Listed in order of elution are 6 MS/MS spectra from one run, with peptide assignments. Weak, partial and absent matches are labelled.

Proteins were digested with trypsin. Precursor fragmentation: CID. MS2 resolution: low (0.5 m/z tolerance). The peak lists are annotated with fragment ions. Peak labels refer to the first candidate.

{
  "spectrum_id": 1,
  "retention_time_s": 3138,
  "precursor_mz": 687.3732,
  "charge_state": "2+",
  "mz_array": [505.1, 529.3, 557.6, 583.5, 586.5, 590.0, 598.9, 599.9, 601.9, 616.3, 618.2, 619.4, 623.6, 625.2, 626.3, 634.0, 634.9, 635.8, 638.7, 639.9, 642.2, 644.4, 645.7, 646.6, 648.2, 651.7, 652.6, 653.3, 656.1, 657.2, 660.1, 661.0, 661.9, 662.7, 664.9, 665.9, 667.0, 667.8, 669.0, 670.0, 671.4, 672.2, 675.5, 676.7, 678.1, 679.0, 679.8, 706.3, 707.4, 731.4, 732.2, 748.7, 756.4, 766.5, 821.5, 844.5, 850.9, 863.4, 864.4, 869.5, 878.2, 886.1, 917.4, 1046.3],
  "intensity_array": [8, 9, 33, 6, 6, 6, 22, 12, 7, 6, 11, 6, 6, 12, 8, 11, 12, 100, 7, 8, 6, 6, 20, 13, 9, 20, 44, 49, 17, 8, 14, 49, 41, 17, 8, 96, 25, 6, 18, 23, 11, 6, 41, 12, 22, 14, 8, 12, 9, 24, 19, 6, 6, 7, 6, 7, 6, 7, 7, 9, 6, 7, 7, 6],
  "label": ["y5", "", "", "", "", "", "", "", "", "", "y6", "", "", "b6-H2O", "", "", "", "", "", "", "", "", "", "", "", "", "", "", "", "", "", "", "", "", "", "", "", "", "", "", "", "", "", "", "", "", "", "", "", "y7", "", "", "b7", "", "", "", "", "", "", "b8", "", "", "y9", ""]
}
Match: [Carbamidomethyl]-ATVQSVLLDSAGR [outside chance, 25%]; else other [favoured, 75%]

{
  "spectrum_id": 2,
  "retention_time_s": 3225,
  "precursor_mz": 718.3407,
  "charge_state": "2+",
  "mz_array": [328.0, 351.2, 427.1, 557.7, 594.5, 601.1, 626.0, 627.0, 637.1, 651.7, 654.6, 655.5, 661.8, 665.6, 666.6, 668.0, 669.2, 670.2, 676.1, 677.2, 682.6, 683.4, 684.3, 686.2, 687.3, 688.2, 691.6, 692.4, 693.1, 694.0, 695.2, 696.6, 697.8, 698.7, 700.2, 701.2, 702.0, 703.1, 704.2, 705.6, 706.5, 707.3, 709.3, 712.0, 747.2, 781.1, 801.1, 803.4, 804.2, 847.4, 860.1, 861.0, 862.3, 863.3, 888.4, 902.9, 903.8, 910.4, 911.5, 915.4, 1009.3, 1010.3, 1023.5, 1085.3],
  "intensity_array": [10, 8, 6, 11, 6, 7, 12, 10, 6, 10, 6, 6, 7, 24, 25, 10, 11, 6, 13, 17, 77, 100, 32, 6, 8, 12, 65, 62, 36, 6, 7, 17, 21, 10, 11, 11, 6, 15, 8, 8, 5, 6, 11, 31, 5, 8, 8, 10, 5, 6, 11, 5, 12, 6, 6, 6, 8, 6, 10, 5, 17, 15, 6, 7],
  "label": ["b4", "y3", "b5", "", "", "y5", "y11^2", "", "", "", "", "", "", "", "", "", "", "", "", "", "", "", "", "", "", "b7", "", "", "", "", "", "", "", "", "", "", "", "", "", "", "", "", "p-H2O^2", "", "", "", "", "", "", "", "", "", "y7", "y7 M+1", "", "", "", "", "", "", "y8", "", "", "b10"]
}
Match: [Carbamidomethyl]-GAAAVFNM[Oxidation]SYFGK [outside chance, 35%]; else other [favoured, 65%]

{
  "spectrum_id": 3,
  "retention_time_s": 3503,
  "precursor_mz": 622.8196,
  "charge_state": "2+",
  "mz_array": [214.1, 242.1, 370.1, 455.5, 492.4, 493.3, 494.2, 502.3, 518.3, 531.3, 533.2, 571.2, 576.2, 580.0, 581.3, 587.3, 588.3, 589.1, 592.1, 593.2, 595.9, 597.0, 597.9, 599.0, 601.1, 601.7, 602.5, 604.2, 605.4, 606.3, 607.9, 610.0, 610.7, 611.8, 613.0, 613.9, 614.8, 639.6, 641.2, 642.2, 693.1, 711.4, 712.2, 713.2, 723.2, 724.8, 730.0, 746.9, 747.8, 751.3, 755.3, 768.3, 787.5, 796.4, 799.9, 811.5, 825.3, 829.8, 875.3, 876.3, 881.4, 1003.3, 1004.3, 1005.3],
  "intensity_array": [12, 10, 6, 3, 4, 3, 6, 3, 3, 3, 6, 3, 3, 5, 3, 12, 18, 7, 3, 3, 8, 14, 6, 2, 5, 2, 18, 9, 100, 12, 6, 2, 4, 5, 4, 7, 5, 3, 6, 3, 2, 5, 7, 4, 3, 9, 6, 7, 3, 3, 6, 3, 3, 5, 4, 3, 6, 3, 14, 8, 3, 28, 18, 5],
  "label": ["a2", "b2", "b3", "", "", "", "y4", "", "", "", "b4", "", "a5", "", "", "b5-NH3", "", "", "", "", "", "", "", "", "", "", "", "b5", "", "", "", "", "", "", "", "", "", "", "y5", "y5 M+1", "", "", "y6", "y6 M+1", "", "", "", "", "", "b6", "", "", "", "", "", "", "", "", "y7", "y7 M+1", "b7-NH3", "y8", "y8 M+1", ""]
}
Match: [Carbamidomethyl]-ALQYAFFAEK [favoured, 70%]; else other [outside chance, 30%]

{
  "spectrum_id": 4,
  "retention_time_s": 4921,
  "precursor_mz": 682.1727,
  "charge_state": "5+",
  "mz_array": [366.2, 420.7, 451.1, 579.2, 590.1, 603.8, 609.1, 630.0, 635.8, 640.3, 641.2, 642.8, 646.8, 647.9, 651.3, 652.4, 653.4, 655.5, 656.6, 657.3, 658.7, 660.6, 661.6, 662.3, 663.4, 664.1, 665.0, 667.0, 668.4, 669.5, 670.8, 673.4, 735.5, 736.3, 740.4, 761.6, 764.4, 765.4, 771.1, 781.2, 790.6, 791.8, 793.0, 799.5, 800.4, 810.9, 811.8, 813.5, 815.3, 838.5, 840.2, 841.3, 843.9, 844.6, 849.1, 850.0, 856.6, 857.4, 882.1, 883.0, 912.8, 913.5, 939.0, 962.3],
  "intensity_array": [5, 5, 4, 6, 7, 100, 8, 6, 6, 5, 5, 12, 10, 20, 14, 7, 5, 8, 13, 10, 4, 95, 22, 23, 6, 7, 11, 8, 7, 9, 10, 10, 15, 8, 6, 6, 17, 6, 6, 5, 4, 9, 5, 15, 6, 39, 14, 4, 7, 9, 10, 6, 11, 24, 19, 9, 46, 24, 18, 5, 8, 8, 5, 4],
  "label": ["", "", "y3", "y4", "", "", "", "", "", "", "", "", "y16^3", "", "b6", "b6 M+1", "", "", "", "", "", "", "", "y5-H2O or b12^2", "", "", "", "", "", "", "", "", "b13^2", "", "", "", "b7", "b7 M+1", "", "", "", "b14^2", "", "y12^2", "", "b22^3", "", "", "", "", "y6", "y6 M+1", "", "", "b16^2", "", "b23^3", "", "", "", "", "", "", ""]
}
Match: [Carbamidomethyl]-LRPVAGLLSSRDFLGGLAFRVFHC[Carbamidomethyl]TQYIR [uncertain, 60%]; else other [uncertain, 40%]

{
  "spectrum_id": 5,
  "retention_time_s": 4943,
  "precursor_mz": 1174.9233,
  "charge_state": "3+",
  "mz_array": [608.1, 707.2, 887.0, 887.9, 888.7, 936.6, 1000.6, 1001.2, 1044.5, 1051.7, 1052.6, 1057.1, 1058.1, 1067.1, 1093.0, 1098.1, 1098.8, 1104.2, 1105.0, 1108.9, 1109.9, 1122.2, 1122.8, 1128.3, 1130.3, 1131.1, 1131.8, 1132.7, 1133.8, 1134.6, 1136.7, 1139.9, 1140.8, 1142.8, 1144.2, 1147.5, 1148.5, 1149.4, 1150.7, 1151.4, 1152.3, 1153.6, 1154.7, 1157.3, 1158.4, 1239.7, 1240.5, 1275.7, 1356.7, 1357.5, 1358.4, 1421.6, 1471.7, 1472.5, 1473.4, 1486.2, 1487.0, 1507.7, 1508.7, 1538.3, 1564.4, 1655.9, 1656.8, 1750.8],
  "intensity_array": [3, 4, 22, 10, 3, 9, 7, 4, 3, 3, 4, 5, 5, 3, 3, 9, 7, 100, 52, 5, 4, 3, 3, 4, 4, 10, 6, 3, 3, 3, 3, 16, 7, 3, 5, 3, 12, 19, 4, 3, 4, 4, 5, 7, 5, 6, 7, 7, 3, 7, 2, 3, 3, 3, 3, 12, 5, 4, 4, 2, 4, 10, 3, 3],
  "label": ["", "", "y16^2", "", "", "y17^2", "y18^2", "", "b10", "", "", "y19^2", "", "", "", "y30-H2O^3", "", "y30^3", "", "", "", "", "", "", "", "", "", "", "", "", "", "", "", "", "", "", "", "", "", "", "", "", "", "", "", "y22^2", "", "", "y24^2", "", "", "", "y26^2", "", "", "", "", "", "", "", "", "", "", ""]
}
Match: VLPAQATEYAFAFIQVPQDEDARTDAVDSVVR as its M+1 isotope [outside chance, 25%]; else VLPAQATEYAFAFIQ[Deamidated]VPQDEDARTDAVDSVVR [outside chance, 10%]; else other [favoured, 65%]

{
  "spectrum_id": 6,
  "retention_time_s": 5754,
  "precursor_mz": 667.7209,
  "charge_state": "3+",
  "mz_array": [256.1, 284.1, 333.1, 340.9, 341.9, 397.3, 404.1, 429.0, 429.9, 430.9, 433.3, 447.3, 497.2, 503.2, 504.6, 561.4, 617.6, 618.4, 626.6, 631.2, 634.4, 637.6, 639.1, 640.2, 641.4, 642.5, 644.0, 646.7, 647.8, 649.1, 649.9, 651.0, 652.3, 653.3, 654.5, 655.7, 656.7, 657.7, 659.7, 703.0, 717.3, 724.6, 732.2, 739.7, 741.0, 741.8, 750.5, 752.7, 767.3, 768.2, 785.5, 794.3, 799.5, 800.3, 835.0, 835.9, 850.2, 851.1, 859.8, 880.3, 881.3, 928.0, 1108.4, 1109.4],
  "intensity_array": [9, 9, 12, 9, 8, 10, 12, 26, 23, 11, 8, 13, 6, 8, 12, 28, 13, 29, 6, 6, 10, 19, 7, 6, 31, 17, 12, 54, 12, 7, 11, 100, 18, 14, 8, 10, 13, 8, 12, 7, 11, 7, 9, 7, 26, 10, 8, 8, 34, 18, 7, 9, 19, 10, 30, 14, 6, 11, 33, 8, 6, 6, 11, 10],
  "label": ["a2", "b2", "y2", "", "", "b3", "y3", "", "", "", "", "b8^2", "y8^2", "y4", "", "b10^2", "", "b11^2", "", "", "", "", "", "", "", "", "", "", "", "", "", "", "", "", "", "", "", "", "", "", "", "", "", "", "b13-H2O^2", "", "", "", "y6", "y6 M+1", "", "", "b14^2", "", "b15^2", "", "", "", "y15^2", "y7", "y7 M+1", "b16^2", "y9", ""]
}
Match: [Carbamidomethyl]-LLIVSNPVDILTYVAWK [uncertain, 45%]; else [Carbamidomethyl]-LIIVSNPVDILTYVAWK [outside chance, 15%]; else other [uncertain, 40%]
Leucine and isoleucine cannot be told apart here.